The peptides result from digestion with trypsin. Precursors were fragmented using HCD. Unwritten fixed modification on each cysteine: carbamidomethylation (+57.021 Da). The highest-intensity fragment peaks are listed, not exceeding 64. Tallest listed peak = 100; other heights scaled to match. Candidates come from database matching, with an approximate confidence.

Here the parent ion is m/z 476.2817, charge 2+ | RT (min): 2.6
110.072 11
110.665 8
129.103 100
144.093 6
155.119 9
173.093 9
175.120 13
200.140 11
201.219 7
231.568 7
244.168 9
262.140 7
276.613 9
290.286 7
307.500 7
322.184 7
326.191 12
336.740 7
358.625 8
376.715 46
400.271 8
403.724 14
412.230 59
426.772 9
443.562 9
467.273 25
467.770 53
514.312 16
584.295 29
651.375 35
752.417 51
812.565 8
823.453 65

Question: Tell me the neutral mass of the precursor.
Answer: 950.549 Da, obtained as 2 × (m/z − 1.00728).

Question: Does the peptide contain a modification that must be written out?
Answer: No modifications to list.

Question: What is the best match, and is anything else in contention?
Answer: KATHNRPK
Match confidence: 0.99
Also possible: -

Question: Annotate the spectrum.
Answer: 110.072 [immonium H], 129.103 [y1-H2O], 173.093 [AT internal], 200.140 [b2], 244.168 [y2], 326.191 [y5^2], 376.715 [y6^2], 400.271 [y3], 403.724 [y7-NH3^2], 412.230 [y7^2], 467.273 [p-H2O^2], 467.770 [p-NH3^2], 514.312 [y4], 651.375 [y5], 752.417 [y6], 823.453 [y7]

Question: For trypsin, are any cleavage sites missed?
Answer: 1, on the C-terminal side of K1.

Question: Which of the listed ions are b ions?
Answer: b2.